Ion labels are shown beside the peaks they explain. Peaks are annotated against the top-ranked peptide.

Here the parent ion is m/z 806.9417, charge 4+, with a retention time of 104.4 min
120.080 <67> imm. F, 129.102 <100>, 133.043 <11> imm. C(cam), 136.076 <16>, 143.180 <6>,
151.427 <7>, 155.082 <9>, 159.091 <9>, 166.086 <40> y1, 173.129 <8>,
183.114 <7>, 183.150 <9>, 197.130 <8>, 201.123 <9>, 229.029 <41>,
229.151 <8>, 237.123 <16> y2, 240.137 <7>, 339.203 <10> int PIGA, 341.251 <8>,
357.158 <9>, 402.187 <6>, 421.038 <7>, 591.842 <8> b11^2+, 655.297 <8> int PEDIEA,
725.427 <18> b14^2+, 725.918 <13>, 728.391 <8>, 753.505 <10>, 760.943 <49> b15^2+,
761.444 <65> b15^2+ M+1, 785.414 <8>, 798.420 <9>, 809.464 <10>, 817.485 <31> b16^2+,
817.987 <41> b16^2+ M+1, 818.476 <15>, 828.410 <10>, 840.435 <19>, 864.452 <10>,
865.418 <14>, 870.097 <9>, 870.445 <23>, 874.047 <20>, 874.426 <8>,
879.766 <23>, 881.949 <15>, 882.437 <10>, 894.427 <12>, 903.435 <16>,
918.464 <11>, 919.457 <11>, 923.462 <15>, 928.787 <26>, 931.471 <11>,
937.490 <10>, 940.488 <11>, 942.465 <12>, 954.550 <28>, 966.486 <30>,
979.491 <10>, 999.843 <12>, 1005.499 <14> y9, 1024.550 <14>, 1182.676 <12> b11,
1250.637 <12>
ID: KILVAEGTRDVPIGAIIC[Carbamidomethyl]ITVGKPEDIEAF
ID confidence: 0.60
Observed mass: 3223.738 Da

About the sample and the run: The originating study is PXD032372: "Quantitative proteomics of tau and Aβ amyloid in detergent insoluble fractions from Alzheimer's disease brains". Sample from Homo sapiens. Sample conditions: material: frontal cortex; clinical group: Alzheimer's disease. The proteins underwent Lys-N digestion. Fragmentation: HCD; instrument: Orbitrap Eclipse.